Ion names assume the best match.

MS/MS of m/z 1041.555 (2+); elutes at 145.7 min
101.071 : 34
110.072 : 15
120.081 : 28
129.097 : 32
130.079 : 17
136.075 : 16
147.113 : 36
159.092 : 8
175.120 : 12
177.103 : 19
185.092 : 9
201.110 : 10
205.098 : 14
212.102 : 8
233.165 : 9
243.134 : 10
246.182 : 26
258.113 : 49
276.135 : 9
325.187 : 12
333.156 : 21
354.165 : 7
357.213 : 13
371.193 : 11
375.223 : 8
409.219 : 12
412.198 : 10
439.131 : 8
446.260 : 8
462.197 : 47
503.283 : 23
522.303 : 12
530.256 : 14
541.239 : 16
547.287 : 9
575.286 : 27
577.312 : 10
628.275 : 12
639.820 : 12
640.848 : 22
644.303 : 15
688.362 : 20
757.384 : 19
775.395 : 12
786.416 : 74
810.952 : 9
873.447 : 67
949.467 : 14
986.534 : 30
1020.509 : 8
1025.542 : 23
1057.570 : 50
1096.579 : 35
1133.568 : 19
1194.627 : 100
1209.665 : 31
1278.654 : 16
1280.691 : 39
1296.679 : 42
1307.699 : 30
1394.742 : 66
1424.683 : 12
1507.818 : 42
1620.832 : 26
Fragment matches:
- 147.113: y1
- 246.182: y2
- 375.223: y3
- 446.260: y4
- 503.283: y5
- 786.416: y7
- 873.447: y8
- 986.534: y9
- 1057.570: y10
- 1194.627: y11
- 1307.699: y12
- 1394.742: y13
- 1507.818: y14
- 810.952: y15^2
- 205.098: b2
- 333.156: b3
- 462.197: b4
- 575.286: b5
- 688.362: b6
- 775.395: b7
- 1025.542: b9
- 1096.579: b10
- 1209.665: b11
- 1296.679: b12
- 357.213: y3-H2O
- 757.384: b7-H2O
- 177.103: a2
- 547.287: a5
- 185.092: int SP
- 243.134: int EL
- 276.135: int FQ
- 371.193: int QEL
- 409.219: int SLHA
- 412.198: int PWGA
- 541.239: int PWGAE
- 101.071: imm Q
- 110.072: imm H
- 120.081: imm F
- 159.092: imm W
Ranked matches: {"GFQELLSLHAISPWGAEVK": "confident"}
Chemical formula: C97H148N24O27
Theoretical neutral mass: 2081.0946 Da
Share of listed intensity explained: 72%
Backbone bonds with an ion: 16 of 18
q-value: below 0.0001
From protein: Poly [ADP-ribose] polymerase 1 (PARP1, P26446)
Residues: 465-483
Observed mass: 2081.095 Da
Order taken from the database: G1-F2, P13-W14

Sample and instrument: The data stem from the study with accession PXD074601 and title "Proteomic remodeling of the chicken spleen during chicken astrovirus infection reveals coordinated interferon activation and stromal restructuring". The analysed material came from Gallus gallus. Sample details: strain: specific-pathogen-free White Leghorn; material: spleen; time: 4 days post-infection. Digest: trypsin. Note that the instrument was Q Exactive.